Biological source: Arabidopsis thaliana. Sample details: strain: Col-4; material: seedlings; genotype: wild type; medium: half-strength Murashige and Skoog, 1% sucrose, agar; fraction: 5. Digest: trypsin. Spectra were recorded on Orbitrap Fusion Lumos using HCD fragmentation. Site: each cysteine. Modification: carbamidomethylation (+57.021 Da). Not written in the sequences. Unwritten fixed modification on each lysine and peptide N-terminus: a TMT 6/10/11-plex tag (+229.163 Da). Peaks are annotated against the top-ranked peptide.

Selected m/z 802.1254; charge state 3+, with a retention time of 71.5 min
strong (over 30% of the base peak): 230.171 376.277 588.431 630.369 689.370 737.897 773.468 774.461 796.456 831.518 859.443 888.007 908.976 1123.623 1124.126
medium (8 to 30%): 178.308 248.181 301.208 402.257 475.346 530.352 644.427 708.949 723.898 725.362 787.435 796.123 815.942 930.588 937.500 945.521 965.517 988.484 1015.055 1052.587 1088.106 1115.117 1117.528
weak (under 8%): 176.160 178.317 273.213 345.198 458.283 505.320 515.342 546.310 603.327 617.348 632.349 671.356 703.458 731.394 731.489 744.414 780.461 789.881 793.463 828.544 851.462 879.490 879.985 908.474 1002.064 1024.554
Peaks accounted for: 376.277: y1, 475.346: y2, 588.431: y3, 703.458: y4, 831.518: y6, 930.588: y7, 644.427: y8^2, 708.949: y9^2, 773.468: y10^2, 888.007: y12^2, 945.521: y13^2, 1002.064: y14^2, 1052.587: y15^2, 301.208: b1, 402.257: b2, 515.342: b3, 630.369: b4, 744.414: b5, 859.443: b6, 988.484: b7, 1117.528: b8, 737.897: b9^2, 787.435: b10^2, 815.942: b11^2, 851.462: b12^2, 908.976: b13^2, 965.517: b14^2, 1015.055: b15^2, 879.490: y12-NH3^2, 273.213: a1, 796.123: prec-H2O^3, 796.456: prec-NH3^3, 230.171: whole tag, 879.985: y12-NH3^2+i
Candidate: ATLDNDEEKVGADIVK - 99%
Modifications: only the fixed ones | Elemental formula: C96[13C]12H181N22[15N]3O35 | Theoretical neutral mass: 2403.3466 Da | Share of listed intensity explained: 60% | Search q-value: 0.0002 | Source protein: Chaperonin 60 subunit beta 1, chloroplastic (CPN60B1, P21240) | Location: 485-500 | Precursor neutral mass: 2403.354 Da